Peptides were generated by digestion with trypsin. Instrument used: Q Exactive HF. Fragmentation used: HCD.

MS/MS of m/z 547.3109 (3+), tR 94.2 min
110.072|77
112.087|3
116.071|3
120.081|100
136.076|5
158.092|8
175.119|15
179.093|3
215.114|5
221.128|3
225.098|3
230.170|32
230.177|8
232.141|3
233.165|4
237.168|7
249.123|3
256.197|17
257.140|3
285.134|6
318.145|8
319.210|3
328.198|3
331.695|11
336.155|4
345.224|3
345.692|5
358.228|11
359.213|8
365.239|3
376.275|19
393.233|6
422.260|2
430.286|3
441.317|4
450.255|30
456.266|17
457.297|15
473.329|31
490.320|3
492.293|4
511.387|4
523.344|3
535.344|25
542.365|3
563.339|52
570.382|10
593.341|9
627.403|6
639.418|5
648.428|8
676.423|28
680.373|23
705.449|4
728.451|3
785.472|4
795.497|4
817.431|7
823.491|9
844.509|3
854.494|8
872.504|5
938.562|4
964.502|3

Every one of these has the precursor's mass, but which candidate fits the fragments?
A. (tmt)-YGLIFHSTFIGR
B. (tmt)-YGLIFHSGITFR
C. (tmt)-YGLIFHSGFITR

Candidate A: (tmt)-YGLIFHSTFIGR.

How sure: high
Matched peaks:
y1: 175.119
y2: 232.141
y3: 345.224
y4: 492.293
y5: 593.341
y6: 680.373
y7: 817.431
y8: 964.502
b1: 393.233
b2: 450.255
b3: 563.339
b4: 676.423
b5: 823.491
y1-17: 158.092
y2-17: 215.114
y3-17: 328.198
a1: 365.239
a2: 422.260
a3: 535.344
a4: 648.428
a5: 795.497
internal-TF-28: 221.128
internal-HS: 225.098
internal-TF: 249.123
internal-FH-28: 257.140
internal-FH: 285.134
internal-STF-18: 318.145
internal-STF: 336.155
imm(H): 110.072
imm(R-17): 112.087
imm(F): 120.081
imm(Y): 136.076
tag ion: 230.170
Probably co-isolated: (tmt)-QVIGTGSFFPK(tmt) [z=3] - y1 376.275, b2 457.297, y2 473.329, b3 570.382, b4 627.403, b5 728.451, b6 785.472, y5 854.494, b7 872.504